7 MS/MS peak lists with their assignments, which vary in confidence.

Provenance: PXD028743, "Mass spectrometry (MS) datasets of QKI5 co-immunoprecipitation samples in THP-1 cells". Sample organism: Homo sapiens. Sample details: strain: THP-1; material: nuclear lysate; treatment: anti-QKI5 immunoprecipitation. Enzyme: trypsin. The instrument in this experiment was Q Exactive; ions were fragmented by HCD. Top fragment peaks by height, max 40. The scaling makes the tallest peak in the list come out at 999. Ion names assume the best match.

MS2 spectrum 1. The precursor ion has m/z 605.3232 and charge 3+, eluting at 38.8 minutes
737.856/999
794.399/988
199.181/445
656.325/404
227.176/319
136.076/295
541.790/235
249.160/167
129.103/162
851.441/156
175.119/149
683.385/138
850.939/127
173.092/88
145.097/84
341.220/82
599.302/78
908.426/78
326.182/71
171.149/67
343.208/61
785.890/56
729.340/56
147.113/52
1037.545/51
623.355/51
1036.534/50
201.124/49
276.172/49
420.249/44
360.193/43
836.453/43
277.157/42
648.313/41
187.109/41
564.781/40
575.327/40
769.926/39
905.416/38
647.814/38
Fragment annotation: no assignments
Peptide: no confident match

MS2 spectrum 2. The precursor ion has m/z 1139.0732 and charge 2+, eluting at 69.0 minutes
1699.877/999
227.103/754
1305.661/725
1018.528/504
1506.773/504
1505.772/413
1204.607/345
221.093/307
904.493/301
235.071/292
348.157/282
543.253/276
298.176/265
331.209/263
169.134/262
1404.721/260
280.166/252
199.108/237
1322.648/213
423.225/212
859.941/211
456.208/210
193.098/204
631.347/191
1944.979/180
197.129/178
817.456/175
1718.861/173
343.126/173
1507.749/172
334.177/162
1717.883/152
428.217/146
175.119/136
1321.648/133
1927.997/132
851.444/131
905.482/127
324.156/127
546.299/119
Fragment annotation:
mz,ion
175.119,y1 +R
331.209,y3 +GV
546.299,y5 +TN
817.456,y8 +GTL
904.493,y9 +S
1018.528,y10 +N
1204.607,y11 +W
1305.661,y12 +T
1404.721,y13 +V
1505.772,y14 +T
1717.883,y16 +P[Oxidation]V
221.093,b2 +GY
334.177,b3 +L
1699.877,y16-18
193.098,a2
199.108,internal-PE-28
227.103,internal-PE
1506.773,y14 M+1
Peptide: GYLPEP[Oxidation]VTVTWNSGTLTNGVR
Posterior probability: 0.65
Alternatives: GYLP[Oxidation]EPVTVTWNSGTLTNGVR - 0.05

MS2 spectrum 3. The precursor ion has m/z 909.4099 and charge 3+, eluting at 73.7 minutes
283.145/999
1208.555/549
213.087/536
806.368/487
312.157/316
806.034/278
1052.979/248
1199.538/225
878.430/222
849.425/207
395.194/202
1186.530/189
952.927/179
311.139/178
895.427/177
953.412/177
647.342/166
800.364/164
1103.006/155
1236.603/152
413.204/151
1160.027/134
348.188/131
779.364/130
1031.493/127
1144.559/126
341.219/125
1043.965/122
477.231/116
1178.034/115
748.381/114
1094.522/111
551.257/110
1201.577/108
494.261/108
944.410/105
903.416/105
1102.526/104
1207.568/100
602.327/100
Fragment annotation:
mz,ion
348.188,y3 +NSK
477.231,y4 +E
647.342,y6 +GI
748.381,y7 +T
849.425,y8 +T
1236.603,y12
952.927,y17(2+)
1052.979,y19(2+) +TV
1102.526,y20(2+) +V
1160.027,y21(2+) +D
1208.555,y22(2+) +P
806.034,y22(3+)
311.139,b2 +YF
944.410,y17-17(2+)
1043.965,y19-18(2+)
1199.538,y22-18(2+)
283.145,a2
903.416,precursor-18(3+)
213.087,internal-PD
312.157,internal-PDV
413.204,internal-PDVT
806.368,y22(3+) M+1
Peptide: YFPDVTVTWEVDGTTQTTGIENSK, carrying a calcium ion in place of two protons (+37.947 Da) at an undetermined site
Posterior probability: 0.40

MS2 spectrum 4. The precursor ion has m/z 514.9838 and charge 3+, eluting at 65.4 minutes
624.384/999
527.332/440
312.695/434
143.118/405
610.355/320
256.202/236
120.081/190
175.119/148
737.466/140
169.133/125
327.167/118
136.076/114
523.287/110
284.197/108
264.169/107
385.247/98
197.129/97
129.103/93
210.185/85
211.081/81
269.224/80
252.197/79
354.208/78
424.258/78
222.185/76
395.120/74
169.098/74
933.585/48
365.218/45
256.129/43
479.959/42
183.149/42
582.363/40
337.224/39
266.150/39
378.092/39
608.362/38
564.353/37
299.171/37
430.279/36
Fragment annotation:
mz,ion
175.119,y1 +R
430.279,y4 +AAL
527.332,y5 +P
264.169,y5(2+)
624.384,y6 +P
312.695,y6(2+)
737.466,y7 +L
933.585,y9 +PV
284.197,b2 +[Carbamidomethyl]-II
385.247,b3 +T
610.355,b6 +GPA
424.258,b4-18
143.118,a1
256.202,a2
582.363,a6
169.098,internal-PA
169.133,internal-PV-28
197.129,internal-PV
256.129,internal-TGP
266.150,internal-PAP
327.167,internal-TGPA
365.218,internal-PAPV
Peptide: [Carbamidomethyl]-IITGPAPVLPPAALR
Posterior probability: 0.70

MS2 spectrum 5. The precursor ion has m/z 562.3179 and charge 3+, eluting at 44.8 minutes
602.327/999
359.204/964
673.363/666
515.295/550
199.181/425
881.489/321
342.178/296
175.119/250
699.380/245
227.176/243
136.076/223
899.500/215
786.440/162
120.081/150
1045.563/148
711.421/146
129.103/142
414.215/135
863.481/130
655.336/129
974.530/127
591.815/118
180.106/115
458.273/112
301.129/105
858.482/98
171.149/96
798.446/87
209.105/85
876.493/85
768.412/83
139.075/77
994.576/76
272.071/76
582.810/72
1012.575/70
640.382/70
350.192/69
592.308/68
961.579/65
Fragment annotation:
mz,ion
175.119,y1 +R
359.204,y3 +PS
180.106,y3(2+)
458.273,y4 +V
515.295,y5 +G
591.815,y12(2+)
227.176,b2 +LL
342.178,y3-17
582.810,y12-18(2+)
199.181,a2
136.076,immonium Y
Peptide: LLIYGASILED[Dehydrated]GVPSR
Posterior probability: 0.25
Alternatives: LLIYGAS[Dehydrated]ILEDGVPSR - 0.05

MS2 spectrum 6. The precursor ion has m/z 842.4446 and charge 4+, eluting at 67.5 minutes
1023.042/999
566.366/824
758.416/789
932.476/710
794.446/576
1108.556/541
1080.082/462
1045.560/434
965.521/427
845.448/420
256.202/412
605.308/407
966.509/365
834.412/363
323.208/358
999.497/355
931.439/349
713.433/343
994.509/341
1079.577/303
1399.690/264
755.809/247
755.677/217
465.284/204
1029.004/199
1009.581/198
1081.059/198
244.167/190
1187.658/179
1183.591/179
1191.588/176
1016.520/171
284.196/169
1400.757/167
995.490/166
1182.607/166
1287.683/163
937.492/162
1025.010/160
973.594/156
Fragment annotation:
mz,ion
758.416,y7
845.448,y8 +S
932.476,y9 +S
1045.560,y10 +L
794.446,y14(2+)
965.521,y17(2+) +NDI
1023.042,y18(2+) +D
1079.577,y19(2+) +L
465.284,b4
937.492,b8
994.509,b9 +G
1108.556,b10 +N
605.308,b11(2+) +T
1191.588,b11-18
1080.082,y19(2+) M+1
Peptide: IITHPNFNGNTLDNDIMLIK[Carbamidomethyl]LSSPATLNSR
Posterior probability: 0.20
Alternatives: IITHPNFNGNTLDNDIM[Carbamidomethyl]LIKLSSPATLNSR - 0.15

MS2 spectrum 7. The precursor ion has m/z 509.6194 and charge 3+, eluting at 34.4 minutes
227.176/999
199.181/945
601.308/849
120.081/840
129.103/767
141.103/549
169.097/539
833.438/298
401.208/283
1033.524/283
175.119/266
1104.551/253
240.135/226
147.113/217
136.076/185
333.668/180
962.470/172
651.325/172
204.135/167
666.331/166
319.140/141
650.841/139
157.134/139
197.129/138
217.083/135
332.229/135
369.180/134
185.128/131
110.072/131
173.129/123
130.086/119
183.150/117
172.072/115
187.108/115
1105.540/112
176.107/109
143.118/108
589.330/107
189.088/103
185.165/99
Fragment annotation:
mz,ion
147.113,y1 +K
332.229,y2 +K[Carbamidomethyl]
833.438,y7
1033.524,y9 +AE
1104.551,y10 +A
601.308,y11(2+) +P
401.208,y11(3+)
650.841,y12(2+) +V
227.176,b2 +LL
129.103,y1-18
130.086,y1-17
199.181,a2
141.103,internal-PA-28
169.097,internal-PA
197.129,internal-VP
240.135,internal-PAA
369.180,internal-PAAE
Peptide: LLVPAAEGEDSLK[Carbamidomethyl]K
Posterior probability: 0.70